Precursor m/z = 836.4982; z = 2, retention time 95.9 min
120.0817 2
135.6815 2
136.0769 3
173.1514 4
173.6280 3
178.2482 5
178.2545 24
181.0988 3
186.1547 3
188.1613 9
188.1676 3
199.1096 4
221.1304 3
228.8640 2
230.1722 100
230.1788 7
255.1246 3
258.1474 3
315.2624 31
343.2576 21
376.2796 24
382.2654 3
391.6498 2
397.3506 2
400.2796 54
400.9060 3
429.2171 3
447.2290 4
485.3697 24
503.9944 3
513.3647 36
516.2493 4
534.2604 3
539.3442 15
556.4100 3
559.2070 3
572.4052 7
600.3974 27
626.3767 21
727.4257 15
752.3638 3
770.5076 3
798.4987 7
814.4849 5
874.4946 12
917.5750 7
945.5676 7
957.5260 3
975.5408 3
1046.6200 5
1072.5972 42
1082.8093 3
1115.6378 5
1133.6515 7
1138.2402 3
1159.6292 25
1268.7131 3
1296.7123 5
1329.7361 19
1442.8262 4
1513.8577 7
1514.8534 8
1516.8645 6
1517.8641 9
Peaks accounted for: 376.28 y1; 539.34 y2; 626.38 y3; 727.43 y4; 874.49 y5; 975.54 y6; 1072.60 y7; 1159.63 y8; 1329.74 y10; 343.26 b1; 400.28 b2; 513.36 b3; 600.40 b4; 798.50 b6; 945.57 b7; 1046.62 b8; 1133.65 b9; 1296.71 b10; 957.53 y6-H2O; 382.27 b2-H2O; 1115.64 b9-H2O; 315.26 a1; 485.37 a3; 572.41 a4; 770.51 a6; 917.58 a7; 1268.71 a10; 181.10 internal-PT-H2O; 199.11 internal-PT; 258.15 internal-GIS; 447.23 internal-PTFT; 534.26 internal-PTFTS; 120.08 F immonium; 136.08 Y immonium; 230.17 cleaved tag
Best hit: [TMT6plex]-IGISPTFTSYK[TMT6plex] (secure)
Molecular formula: C73[13C]8H128N14[15N]2O21
Precursor error: +10.1 ppm
Bonds covered: 10 of 10
Protein: Winged helix DNA-binding domain-containing protein (Dhaf_4021, B8FT15)
Location: 204-214
Species: Desulfitobacterium hafniense
Precursor neutral mass: 1670.982 Da
Order not shown by the fragments: none

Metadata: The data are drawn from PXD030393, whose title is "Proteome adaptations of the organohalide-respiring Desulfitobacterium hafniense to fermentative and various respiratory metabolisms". Sample origin: Desulfitobacterium hafniense DCB-2. The peptides come from proteins digested with trypsin. Which instrument and fragmentation? Orbitrap Fusion Lumos and HCD.